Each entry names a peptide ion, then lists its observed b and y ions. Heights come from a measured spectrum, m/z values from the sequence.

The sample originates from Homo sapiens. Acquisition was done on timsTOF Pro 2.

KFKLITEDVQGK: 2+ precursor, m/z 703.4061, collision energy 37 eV
[
332.193/68.75 <y3+>
404.266/98.97 <b3+>
431.261/94.78 <y4+>
517.350/66.65 <b4+>
546.288/67.72 <y5+>
630.434/13.54 <b5+>
675.331/35.42 <y6+>
731.481/67.72 <b6+>
776.378/91.65 <y7+>
860.524/100.00 <b7+>
889.463/69.78 <y8+>
975.551/56.25 <b8+>
1002.547/76.03 <y9+>
1074.619/47.92 <b9+>
1130.642/51.03 <y10+>
1202.678/52.10 <b10+>
1259.699/59.38 <b11+>
1277.710/40.62 <y11+>
]

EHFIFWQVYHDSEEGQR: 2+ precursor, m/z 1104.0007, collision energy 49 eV
[
414.177/64.21 <b3+>
489.242/27.51 <y4+>
527.261/56.88 <b4+>
674.330/49.54 <b5+>
957.402/24.77 <y8+>
988.468/38.53 <b7+>
1087.536/100.00 <b8+>
1120.465/81.64 <y9+>
1680.740/8.26 <y13+>
]

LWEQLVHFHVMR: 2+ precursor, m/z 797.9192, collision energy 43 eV
[
306.159/70.31 <y2+>
429.213/56.54 <b3+>
542.287/50.73 <y4+>
557.272/85.50 <b4+>
670.356/50.00 <b5+>
689.355/39.84 <y5+>
826.414/80.42 <y6+>
906.483/54.35 <b7+>
925.482/67.38 <y7+>
1038.567/100.00 <y8+>
1166.625/87.70 <y9+>
1190.611/26.81 <b9+>
1289.679/47.83 <b10+>
1295.668/52.20 <y10+>
]

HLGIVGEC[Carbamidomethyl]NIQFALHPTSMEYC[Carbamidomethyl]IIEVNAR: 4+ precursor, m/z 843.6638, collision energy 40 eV
[
421.256/35.33 <b4+>
459.267/84.23 <y4+>
487.758/52.20 <y8++>
520.324/48.36 <b5+>
577.346/40.77 <b6+>
588.310/79.88 <y5+>
611.306/56.54 <b11++>
701.394/97.27 <y6+>
706.388/50.54 <b7+>
720.359/58.69 <b13++>
776.901/34.79 <b14++>
814.478/100.00 <y7+>
841.897/45.12 <y14++>
845.430/51.07 <b15++>
974.509/80.42 <y8+>
980.462/37.50 <b9+>
987.996/42.38 <b18++>
1002.487/42.94 <y17++>
1053.517/40.21 <b19++>
1076.022/39.14 <y18++>
1093.546/33.69 <b10+>
1118.038/10.87 <b20++>
1137.572/44.56 <y9+>
1140.051/50.54 <y19++>
1199.570/35.86 <b21++>
1221.604/11.96 <b11+>
1266.615/28.27 <y10+>
1279.585/5.98 <b22++>
1336.127/48.90 <b23++>
1439.710/9.78 <b13+>
1552.794/59.23 <b14+>
1682.788/5.44 <y14+>
]

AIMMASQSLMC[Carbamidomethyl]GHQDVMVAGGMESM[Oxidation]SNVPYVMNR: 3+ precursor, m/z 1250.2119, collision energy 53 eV
[
316.169/42.38 <b3+>
420.202/78.81 <y3+>
518.247/50.00 <b5+>
605.279/41.53 <b6+>
682.334/48.32 <y5+>
733.337/11.02 <b7+>
773.835/66.11 <b14++>
779.387/100.00 <y6+>
820.369/71.19 <b8+>
878.455/9.32 <y7+>
933.453/45.75 <b9+>
946.403/66.11 <b17++>
1031.456/25.42 <b19++>
1218.519/67.77 <b23++>
1224.524/88.13 <b11+>
1263.056/98.29 <y23++>
1281.546/44.07 <b12+>
]

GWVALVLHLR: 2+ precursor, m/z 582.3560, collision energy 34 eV
[
244.108/10.80 <b2+>
288.203/17.72 <y2+>
343.176/52.10 <b3+>
414.214/33.79 <b4+>
425.262/41.55 <y3+>
527.298/48.75 <b5+>
538.346/20.50 <y4+>
626.366/11.63 <b6+>
637.414/100.00 <y5+>
750.498/38.77 <y6+>
821.536/90.28 <y7+>
920.604/19.67 <y8+>
]